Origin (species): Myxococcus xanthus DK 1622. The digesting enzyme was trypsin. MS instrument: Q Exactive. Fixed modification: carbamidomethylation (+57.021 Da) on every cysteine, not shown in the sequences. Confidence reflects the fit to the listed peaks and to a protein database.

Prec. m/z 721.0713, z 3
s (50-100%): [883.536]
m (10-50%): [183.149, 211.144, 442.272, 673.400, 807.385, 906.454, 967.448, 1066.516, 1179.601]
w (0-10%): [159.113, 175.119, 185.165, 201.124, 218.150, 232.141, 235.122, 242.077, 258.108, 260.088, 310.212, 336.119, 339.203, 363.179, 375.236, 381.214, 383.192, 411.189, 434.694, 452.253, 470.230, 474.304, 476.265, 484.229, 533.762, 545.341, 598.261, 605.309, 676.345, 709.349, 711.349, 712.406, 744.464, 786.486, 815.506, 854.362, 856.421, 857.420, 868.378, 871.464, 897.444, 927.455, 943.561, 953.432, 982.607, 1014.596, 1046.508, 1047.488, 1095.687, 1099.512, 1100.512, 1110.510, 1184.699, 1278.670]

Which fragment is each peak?
883.536: y8
1066.516: b10
673.400: y6
967.448: b9
1179.601: b11
183.149: PI-CO internal
442.272: y8++
211.144: PI internal
545.341: y5
868.378: b8
175.119: y1
982.607: y9
786.486: y7
1278.670: b12
484.229: b9++
339.203: PIQ internal
533.762: b10++
1095.687: y10
474.304: y4
383.192: b4-H2O
310.212: LVP internal
434.694: b8++
201.124: b2
375.236: y3

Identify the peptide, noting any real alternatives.
  ISAETHNDVVLVPIQAVTVR | 0.99
Another precursor seems to contribute: GSDAGM[Oxidation]VMAELMGR [z=2] - y2 232.141, b3 260.088, y3 363.179, y4 476.265, y5 605.309, y6 676.345, y7 807.385, y8 906.454, y10 1110.510